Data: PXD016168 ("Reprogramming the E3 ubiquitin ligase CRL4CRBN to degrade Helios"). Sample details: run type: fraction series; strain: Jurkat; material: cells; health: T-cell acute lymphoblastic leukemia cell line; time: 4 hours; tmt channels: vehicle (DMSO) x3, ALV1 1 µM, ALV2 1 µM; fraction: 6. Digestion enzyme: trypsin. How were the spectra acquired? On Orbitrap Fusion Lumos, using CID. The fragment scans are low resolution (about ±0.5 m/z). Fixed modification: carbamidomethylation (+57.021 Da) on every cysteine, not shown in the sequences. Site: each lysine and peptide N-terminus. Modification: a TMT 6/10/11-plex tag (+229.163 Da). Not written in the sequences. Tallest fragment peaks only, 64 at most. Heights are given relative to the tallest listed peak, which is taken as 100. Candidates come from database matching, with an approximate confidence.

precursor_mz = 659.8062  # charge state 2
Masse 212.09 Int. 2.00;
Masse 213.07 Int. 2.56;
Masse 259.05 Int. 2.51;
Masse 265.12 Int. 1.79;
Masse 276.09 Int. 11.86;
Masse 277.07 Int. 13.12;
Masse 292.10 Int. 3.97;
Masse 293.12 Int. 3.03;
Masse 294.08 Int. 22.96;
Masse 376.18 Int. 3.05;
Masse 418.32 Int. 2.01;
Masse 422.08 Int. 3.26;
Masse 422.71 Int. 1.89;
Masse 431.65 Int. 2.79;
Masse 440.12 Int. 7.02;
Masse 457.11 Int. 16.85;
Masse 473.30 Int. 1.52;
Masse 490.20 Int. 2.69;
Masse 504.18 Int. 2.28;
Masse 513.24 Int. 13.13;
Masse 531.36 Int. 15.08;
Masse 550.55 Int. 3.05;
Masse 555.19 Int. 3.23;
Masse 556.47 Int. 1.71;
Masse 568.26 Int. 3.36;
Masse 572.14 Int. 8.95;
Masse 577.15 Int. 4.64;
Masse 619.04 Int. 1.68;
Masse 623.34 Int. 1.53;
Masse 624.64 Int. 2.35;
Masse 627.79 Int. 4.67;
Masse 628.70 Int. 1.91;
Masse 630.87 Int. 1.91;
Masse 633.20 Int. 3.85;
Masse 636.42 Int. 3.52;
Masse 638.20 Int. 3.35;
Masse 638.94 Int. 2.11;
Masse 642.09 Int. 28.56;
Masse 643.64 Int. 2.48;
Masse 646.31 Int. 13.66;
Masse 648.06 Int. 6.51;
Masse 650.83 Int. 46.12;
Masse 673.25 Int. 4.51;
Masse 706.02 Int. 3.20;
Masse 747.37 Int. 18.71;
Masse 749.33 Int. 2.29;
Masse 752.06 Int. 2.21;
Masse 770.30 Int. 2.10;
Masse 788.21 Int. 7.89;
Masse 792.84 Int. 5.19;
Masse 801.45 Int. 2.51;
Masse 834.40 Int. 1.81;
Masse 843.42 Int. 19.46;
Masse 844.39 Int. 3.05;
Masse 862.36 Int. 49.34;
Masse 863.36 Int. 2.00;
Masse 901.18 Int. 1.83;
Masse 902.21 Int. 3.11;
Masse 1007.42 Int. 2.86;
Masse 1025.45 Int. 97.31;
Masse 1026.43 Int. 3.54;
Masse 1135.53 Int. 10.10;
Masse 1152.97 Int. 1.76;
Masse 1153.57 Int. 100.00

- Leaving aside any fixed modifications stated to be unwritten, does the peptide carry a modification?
  Yes, it has oxidation on M9.

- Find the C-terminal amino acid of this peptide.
  It is methionine (M).

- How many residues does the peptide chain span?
  9 residues long.

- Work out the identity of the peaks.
  294.08 [y(2) +QM[+15.9949]], 457.11 [y(3) +Y], 572.14 [y(4) +D], 673.25 [y(5) +T], 788.21 [y(6) +D], 418.32 [b(2) +ST], 531.36 [b(3) +L], 646.31 [b(4) +D], 747.37 [b(5) +T], 862.36 [b(6) +D], 1025.45 [b(7) +Y], 1153.57 [b(8) +Q], 276.09 [y(2)-H2O], 277.07 [y(2)-NH3], 440.12 [y(3)-NH3], 555.19 [y(4)-NH3], 770.30 [y(6)-H2O], 513.24 [b(3)-H2O], 1007.42 [b(7)-H2O], 1135.53 [b(8)-H2O], 650.83 [precursor-H2O^2], 863.36 [b(6) M+1], 1026.43 [b(7) M+1]

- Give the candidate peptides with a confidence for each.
  STLDTDYQM[+15.9949] (prob. 0.99)

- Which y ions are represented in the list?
  y2, y3, y4, y5 and y6.

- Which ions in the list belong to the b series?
  b2, b3, b4, b5, b6, b7 and b8.

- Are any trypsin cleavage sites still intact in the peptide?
  Count: 0.